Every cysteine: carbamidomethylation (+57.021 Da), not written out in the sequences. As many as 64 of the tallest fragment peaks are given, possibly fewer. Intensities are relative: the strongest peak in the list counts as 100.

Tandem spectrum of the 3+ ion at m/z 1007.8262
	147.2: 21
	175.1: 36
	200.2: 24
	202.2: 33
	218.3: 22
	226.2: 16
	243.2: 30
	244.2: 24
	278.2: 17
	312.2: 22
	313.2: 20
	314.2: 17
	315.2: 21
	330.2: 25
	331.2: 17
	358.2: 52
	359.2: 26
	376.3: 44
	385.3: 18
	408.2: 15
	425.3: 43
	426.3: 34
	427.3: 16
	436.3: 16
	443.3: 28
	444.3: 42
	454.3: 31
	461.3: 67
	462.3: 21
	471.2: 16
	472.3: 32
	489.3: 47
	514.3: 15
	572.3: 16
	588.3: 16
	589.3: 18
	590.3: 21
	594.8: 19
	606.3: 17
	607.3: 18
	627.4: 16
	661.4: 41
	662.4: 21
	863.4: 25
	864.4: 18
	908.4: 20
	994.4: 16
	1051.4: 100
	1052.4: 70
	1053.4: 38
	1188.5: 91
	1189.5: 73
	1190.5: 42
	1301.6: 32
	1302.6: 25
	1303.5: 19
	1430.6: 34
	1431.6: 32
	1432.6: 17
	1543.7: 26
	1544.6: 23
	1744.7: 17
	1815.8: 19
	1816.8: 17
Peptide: SSSNIYNQSLIASLIEIHGMSDAEGWAK (confident, 99%)
PTMs: none; Formula: C131H205N35O45S; Calculated mass: 3020.4550 Da; Error: +0.6 ppm; Explained intensity: 59%; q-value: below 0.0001; Order not shown by the fragments: S3-N4, Y6-L14, S21-D22, G25-W26
Peaks accounted for: 1051.4 y10 | 1188.5 y11 | 1189.5 y11 13C | 1052.4 y10 13C | 461.3 y4 | 358.2 b4-H2O | 489.3 b5 | 376.3 b4 | 444.3 y4-NH3 | 661.4 y6 | 175.1 b2 | 1430.6 y13 | 1431.6 y13 13C | 1301.6 y12 | 443.3 y4-H2O | 1543.7 y14 | 1302.6 y12 13C | 863.4 y8 | 200.2 y2-H2O | 1544.6 y14 13C | 218.3 y2 | 462.3 y4 13C | 590.3 y5 | 147.2 y1 | 662.4 y6 13C | 908.4 y17++ or b17-H2O++ | 594.8 y11++ | 572.3 y5-H2O | 994.4 y9 | 471.2 b5-H2O

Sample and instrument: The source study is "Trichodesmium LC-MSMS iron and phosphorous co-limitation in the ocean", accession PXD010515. The sample was sourced from Trichodesmium erythraeum IMS101. The sample: strain: IMS101. The enzyme used for digestion was trypsin. Spectra from Orbitrap Fusion. Low-resolution MS/MS; allow 0.5 m/z on fragment masses.